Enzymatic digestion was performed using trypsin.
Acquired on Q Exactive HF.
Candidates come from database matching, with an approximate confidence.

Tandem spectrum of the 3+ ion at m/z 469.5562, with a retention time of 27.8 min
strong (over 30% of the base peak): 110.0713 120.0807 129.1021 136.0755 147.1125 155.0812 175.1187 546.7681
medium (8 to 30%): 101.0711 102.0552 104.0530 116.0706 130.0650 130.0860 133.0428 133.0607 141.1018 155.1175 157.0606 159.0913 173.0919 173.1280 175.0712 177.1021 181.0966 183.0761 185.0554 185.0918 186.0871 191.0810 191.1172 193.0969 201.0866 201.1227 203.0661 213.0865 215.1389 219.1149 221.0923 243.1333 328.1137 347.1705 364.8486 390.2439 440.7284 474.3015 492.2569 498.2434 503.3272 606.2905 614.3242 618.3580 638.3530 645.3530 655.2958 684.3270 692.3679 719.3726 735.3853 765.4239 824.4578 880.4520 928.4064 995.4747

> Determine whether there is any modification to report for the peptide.
No reportable modification.

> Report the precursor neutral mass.
Taking the proton mass 1.00728 off the m/z and then multiplying by 3 gives 1405.647 Da.

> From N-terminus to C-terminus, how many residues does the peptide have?
Number of residues: 12.

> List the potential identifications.
- EANPDDFDLSKR - high, 99%

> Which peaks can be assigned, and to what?
175.1187,y1 +R
390.2439,y3 +SK
503.3272,y4 +L
618.3580,y5 +D
765.4239,y6 +F
880.4520,y7 +D
440.7284,y7²⁺
995.4747,y8 +D
498.2434,y8²⁺
546.7681,y9²⁺ +P
364.8486,y9³⁺
201.0866,b2 +EA
183.0761,b2-H2O
102.0552,a1
173.0919,a2
328.1137,PDD internal
120.0807,F immonium